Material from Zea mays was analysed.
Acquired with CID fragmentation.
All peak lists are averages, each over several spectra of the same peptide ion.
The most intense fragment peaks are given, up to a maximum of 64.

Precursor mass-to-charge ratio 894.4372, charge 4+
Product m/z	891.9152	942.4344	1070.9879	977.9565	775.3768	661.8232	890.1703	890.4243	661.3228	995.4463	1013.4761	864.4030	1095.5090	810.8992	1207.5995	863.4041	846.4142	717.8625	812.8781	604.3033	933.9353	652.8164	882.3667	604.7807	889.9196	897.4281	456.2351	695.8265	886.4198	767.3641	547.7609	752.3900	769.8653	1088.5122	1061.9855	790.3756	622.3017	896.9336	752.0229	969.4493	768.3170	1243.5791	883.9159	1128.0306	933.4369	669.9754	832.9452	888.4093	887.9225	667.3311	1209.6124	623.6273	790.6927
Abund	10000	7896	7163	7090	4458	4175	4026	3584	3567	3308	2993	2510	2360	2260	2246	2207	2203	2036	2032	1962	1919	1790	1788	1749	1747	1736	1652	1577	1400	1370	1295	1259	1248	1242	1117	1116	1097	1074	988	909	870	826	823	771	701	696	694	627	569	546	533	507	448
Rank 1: LNMEDAHAIVLNLDAATGTSFFGVYDGHGGPAVSK, 0.90
Elemental formula: C158H240N42O51S | Calculated monoisotopic mass: 3573.7198 Da | Matched intensity: 84% | Residues whose order the peaks leave open: L1-A8, S20-F21, G23-G27, H28-K35
Fragment ions:
752.3900,y8
1243.5791,y13
622.3017,y13++
695.8265,y14++
812.8781,y16++
863.4041,y17++
891.9152,y18++
942.4344,y19++
977.9565,y20++
1013.4761,y21++
1070.9879,y22++
752.0229,y23+++
882.3667,b8
995.4463,b9
547.7609,b10++
1207.5995,b11
604.3033,b11++
661.3228,b12++
717.8625,b13++
775.3768,b14++
810.8992,b15++
846.4142,b16++
896.9336,b17++
933.4369,y19-H2O++
933.9353,y19-NH3++
969.4493,y20-NH3++
1061.9855,y22-H2O++
652.8164,b12-NH3++
887.9225,b17-H2O++
889.9196,precursor-H2O++++
890.1703,precursor-NH3++++
456.2351,internal LNLD
661.8232,b12++ 13C
888.4093,b17-H2O++ 13C
890.4243,precursor-NH3++++ 13C
897.4281,b17++ 13C